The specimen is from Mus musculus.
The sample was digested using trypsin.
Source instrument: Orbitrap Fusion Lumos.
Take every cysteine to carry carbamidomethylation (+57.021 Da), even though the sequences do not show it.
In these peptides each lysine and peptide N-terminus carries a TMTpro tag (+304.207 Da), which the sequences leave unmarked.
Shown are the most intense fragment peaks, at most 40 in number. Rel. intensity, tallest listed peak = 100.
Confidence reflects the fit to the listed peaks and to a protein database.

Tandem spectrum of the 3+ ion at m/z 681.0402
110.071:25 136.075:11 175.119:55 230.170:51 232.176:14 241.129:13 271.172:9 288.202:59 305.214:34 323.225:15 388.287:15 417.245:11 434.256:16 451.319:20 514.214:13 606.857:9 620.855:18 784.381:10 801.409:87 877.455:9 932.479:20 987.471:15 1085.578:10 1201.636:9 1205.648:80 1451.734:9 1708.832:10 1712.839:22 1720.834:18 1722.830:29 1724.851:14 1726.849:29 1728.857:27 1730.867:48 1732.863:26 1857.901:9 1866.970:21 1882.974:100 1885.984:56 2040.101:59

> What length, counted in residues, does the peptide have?
Number of residues: 13.

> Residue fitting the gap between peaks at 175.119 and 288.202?
They sit 113.083 apart, and that matches leucine or isoleucine (L/I) (residue mass 113.084).

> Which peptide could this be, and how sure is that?
1. ETSKGEPGTEEIR (prob. 0.99)

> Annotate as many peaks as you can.
y7 801.409, y2 288.202, y1 175.119, tag ion 305.214, b6 2+ 620.855, b1 434.256, y9 987.471, internal PGTEE 514.214, y3 417.245, y7-NH3 784.381, b11 2+ 877.455, y2-NH3 271.172

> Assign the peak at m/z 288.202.
m/z: 288.202 | Ion: y2 | Description: the last 2 residues (IR), charge 1+

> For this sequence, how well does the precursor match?
Using the theoretical m/z of 681.0401, one obtains an error of +0.2 ppm.